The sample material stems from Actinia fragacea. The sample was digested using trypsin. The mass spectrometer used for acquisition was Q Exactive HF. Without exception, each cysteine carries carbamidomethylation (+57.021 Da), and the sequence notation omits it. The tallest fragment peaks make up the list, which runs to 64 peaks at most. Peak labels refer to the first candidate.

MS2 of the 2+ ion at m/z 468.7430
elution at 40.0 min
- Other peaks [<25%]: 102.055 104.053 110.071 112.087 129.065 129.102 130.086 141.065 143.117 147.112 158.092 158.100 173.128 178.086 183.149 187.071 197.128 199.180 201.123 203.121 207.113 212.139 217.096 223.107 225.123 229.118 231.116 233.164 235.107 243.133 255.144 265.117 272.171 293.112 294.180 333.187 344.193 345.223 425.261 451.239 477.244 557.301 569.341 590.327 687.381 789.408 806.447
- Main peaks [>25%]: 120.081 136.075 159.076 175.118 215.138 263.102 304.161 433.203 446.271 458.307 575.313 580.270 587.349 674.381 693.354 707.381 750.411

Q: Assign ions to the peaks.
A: 102.055 is immonium E; 112.087 is immonium R-NH3; 120.081 is immonium F; 158.092 is y1-NH3; 175.118 is y1; 235.107 is a2; 263.102 is b2; 333.187 is y3; 446.271 is y4; 557.301 is y5-H2O; 575.313 is y5; 674.381 is y6; 789.408 is y7

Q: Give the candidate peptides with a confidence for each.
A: FDVELASR, 0.99
Further peaks fit a co-eluting peptide: DAYEIGIR [z=2] - 187.071 is b2; 345.223 is y3; 458.307 is y4; 587.349 is y5; 750.411 is y6